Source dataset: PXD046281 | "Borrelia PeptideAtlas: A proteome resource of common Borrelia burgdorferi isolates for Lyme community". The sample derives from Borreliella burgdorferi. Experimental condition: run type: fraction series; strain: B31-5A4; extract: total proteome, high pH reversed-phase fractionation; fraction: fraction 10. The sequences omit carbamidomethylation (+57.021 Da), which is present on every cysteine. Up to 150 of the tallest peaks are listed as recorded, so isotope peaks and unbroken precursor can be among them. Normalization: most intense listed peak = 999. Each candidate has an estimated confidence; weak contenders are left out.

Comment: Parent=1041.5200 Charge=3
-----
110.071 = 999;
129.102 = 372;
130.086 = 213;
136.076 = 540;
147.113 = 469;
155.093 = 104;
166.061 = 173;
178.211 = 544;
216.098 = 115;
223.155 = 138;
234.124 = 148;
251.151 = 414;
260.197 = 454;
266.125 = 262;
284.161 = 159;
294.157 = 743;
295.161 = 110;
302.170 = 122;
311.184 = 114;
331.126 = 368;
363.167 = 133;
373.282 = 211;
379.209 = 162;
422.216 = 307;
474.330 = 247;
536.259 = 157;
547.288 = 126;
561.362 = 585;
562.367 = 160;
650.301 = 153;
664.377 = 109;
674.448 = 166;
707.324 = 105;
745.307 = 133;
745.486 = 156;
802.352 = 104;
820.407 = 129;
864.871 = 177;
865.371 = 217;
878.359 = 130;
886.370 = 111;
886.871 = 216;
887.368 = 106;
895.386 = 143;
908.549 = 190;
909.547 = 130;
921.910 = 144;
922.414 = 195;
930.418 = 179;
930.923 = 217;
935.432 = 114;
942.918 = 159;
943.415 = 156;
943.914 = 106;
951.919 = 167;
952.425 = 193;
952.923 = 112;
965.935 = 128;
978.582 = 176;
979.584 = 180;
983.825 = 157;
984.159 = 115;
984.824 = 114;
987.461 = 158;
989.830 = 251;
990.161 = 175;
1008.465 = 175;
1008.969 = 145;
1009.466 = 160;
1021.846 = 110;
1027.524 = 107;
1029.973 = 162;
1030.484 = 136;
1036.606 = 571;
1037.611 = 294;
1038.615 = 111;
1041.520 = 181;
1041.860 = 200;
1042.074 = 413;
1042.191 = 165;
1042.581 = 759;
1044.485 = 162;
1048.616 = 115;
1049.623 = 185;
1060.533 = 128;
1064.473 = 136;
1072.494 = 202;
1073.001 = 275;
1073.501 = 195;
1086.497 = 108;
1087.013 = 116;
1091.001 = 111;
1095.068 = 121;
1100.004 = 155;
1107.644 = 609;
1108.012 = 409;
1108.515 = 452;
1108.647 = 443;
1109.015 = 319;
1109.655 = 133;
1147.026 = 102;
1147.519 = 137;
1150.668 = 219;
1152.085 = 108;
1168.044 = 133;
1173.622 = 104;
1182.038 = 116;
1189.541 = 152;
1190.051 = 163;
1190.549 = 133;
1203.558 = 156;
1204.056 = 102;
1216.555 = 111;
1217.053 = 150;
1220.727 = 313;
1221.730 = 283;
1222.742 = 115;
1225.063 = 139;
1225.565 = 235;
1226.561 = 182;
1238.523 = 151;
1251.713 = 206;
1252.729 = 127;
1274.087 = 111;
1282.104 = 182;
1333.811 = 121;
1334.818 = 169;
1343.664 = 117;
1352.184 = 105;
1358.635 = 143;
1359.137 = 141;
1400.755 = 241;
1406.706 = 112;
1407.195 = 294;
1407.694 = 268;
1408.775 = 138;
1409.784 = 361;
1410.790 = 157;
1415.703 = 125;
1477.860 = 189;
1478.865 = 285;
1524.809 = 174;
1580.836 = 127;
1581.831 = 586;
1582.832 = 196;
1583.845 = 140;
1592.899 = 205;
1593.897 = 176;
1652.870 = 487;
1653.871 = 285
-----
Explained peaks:
147.113 y1 +K
260.197 y2 +I
373.282 y3 +L
474.330 y4 +T
561.362 y5 +S
674.448 y6 +I
745.486 y7 +A
908.549 y8 +Y
979.584 y9 +A
1036.606 y10 +G
1107.644 y11 +A
1220.727 y12 +L
1333.811 y13 +L
1477.860 y15 +GS
1592.899 y16 +N(deam)
1152.085 y22^2
1415.703 y27^2
989.830 y28^3 +H
650.301 b5
707.324 b6 +G
820.407 b7 +L
935.432 b8 +D
895.386 b16^2
951.919 b17^2 +L
1008.465 b18^2 +L
1072.494 b20^2 +AG
1108.012 b21^2 +A
1189.541 b22^2 +Y
1225.063 b23^2 +A
129.102 y1-H2O
130.086 y1-NH3
1406.706 y27-H2O^2
1407.195 y27-NH3^2
886.370 b16-H2O^2
886.871 b16-NH3^2
942.918 b17-H2O^2
1216.555 b23-NH3^2
1041.520 parent^3
284.161 int IST-H2O
302.170 int IST
363.167 int AGAY
110.071 immonium H
136.076 immonium Y
562.367 y5 isotope
887.368 b16-NH3^2 isotope
909.547 y8 isotope
943.415 b17-H2O^2 isotope
943.914 b17-H2O^2 2nd isotope
952.425 b17^2 isotope
952.923 b17^2 2nd isotope
990.161 y28^3 isotope
1008.969 b18^2 isotope
1009.466 b18^2 2nd isotope
1037.611 y10 isotope
1038.615 y10 2nd isotope
1041.860 parent^3 isotope
1042.191 parent^3 2nd isotope
1073.001 b20^2 isotope
1073.501 b20^2 2nd isotope
1108.515 b21^2 isotope
1108.647 y11 isotope
1109.015 b21^2 2nd isotope
1109.655 y11 2nd isotope
1190.051 b22^2 isotope
1190.549 b22^2 2nd isotope
1217.053 b23-NH3^2 isotope
1221.730 y12 isotope
1222.742 y12 2nd isotope
1225.565 b23^2 isotope
1334.818 y13 isotope
1407.694 y27-NH3^2 isotope
1478.865 y15 isotope
1593.897 y16 isotope
Ranked matches:
* (ac)-IHQ(deam)NNGLDTENNHN(deam)GSLLAGAYAISTLIK (prob. 0.35)
* (ac)-IHQNN(deam)GLDTENNHN(deam)GSLLAGAYAISTLIK (prob. 0.35)
* (ac)-IHQN(deam)NGLDTENNHN(deam)GSLLAGAYAISTLIK (prob. 0.20)
Neutral mass: 3121.538 Da